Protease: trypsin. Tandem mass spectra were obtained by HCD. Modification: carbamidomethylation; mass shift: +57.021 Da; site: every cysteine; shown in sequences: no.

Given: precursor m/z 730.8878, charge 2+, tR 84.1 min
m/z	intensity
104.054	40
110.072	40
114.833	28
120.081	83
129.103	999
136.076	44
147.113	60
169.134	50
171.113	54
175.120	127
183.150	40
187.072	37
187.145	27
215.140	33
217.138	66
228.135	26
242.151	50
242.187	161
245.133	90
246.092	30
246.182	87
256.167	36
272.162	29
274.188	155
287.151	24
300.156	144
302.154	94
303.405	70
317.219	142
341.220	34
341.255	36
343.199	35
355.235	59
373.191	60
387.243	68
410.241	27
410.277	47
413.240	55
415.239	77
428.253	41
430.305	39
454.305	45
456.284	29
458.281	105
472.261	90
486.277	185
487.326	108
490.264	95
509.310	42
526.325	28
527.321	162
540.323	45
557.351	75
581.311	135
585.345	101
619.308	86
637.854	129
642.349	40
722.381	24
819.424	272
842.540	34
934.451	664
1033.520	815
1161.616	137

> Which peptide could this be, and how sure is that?
1. ADIKVDSLESEVR (prob. 0.99)

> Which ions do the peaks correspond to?
y9 (1033.520), y8 (934.451), y7 (819.424), b5 (527.321), int IK (242.187), y2 (274.188), b3 (300.156), y10 (1161.616), y10^2+ (581.311), y11^2+ (637.854), y1 (175.120), y4 (490.264), y5 (619.308), b5-H2O (509.310), b4 (428.253), b6 (642.349), b2 (187.072), int IKV (341.255), int KVD (343.199), int DIKV (456.284), a3 (272.162), b4-H2O (410.241)

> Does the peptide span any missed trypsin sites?
Yes: after K4 (1 in all).